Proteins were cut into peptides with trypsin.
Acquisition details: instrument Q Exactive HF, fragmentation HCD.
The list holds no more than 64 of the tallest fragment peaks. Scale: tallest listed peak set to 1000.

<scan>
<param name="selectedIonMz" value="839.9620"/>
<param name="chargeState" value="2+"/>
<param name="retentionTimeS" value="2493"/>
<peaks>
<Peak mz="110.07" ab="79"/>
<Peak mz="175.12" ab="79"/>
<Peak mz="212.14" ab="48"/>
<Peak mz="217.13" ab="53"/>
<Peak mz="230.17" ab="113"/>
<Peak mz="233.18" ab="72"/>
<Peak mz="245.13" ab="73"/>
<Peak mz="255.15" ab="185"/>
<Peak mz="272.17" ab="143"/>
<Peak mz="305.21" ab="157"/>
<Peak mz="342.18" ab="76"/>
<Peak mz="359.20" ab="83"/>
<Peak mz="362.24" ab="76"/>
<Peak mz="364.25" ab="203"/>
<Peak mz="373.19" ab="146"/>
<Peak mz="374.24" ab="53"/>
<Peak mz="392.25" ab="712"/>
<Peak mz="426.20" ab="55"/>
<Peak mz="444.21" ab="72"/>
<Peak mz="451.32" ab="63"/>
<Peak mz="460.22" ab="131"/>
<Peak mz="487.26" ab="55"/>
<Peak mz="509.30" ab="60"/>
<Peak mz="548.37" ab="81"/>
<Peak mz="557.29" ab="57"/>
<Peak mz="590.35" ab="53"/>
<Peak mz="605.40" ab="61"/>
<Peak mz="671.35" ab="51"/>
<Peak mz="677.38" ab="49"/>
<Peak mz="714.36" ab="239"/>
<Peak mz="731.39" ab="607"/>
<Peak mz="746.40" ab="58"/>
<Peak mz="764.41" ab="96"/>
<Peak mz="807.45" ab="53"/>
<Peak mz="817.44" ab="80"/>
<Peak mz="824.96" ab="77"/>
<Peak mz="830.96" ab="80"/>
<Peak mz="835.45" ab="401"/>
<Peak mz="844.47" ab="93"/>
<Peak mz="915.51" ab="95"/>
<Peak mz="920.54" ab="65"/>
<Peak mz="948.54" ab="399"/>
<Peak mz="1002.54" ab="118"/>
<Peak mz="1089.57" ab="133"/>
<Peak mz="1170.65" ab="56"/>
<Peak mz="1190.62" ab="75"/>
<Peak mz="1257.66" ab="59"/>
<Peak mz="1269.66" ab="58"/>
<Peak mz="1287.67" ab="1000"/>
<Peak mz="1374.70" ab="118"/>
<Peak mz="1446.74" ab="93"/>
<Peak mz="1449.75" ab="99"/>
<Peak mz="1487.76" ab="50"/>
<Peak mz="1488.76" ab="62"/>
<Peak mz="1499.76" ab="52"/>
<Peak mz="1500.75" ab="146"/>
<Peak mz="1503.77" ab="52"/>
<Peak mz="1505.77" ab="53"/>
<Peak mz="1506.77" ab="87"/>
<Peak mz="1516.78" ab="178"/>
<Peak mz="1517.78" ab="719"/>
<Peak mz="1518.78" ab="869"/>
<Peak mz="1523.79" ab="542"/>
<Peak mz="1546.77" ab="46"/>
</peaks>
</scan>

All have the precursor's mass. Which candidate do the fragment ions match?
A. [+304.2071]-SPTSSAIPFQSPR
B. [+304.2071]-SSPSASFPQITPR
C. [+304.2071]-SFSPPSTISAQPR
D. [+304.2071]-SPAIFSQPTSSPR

Option A. Match counts for b and y ions: 17 for A, 4 for B, 4 for C and 6 for D.

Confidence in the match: 0.99
Explained peaks: y1 = 175.12; internal-PF-CO = 217.13; internal-PF = 245.13; y2-NH3 = 255.15; y2 = 272.17; cleaved tag = 305.21; y3-NH3 = 342.18; y3 = 359.20; a1 = 364.25; internal-PFQ = 373.19; b1 = 392.25; internal-PTSSA = 444.21; internal-PFQS = 460.22; y4 = 487.26; internal-PTSSAI = 557.29; b3 = 590.35; b4 = 677.38; y6-NH3 = 714.36; y6 = 731.39; b5-H2O = 746.40; b5 = 764.41; a6 = 807.45; b6-H2O = 817.44; parent-H2O(2+) = 830.96; b6 = 835.45; y7 = 844.47; y8 = 915.51; a7 = 920.54; b7 = 948.54; y9 = 1002.54; y10 = 1089.57; y11 = 1190.62; y12-H2O = 1269.66; y12 = 1287.67; b12-NH3 = 1487.76; b12-NH3 iso1 = 1488.76